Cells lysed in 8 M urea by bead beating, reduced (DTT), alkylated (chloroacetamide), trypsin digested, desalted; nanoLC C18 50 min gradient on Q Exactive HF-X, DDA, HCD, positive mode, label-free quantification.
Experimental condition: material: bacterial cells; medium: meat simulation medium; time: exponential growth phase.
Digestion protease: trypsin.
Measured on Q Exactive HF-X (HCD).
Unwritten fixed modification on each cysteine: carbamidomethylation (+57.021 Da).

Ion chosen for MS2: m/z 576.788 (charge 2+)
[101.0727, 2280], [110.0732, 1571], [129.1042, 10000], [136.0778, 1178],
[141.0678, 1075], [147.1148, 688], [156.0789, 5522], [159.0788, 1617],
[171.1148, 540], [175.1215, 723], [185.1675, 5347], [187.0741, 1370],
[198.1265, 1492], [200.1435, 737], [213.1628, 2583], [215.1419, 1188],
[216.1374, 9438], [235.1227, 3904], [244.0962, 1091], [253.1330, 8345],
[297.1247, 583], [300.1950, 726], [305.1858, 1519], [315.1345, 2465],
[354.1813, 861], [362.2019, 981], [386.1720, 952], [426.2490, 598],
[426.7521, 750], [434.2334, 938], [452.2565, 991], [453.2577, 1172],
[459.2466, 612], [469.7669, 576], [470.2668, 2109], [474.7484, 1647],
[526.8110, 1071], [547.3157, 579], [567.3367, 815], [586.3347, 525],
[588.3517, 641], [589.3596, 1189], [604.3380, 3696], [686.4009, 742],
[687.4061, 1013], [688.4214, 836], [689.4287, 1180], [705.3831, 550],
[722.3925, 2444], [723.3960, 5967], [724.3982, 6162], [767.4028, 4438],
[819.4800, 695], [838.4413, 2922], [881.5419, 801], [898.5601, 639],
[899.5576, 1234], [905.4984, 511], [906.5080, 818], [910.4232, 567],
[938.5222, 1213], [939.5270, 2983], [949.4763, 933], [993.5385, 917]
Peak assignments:
y1-H2O	129.10
y7	767.40
y6	604.34
y8	838.44
b3	315.13
immonium Q	101.07
y9-H2O(2+)	474.75
a2	159.08
y3	305.19
b2	187.07
immonium Y	136.08
b4	386.17
y4	434.23
y9-NH3	949.48
y2-H2O	200.14
y1	147.11
b3-H2O	297.12
y5	547.32
Ranking:
* ADQAYGLESAK (very strong, 99%)
PTMs: none | Monoisotopic mass: 1151.5459 Da | Explained intensity: 31% | Backbone bonds with an ion: 8 of 10 | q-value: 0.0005 | Observed mass: 1151.561 Da | Order not fixed by the main ion series: A1-D2, S9-A10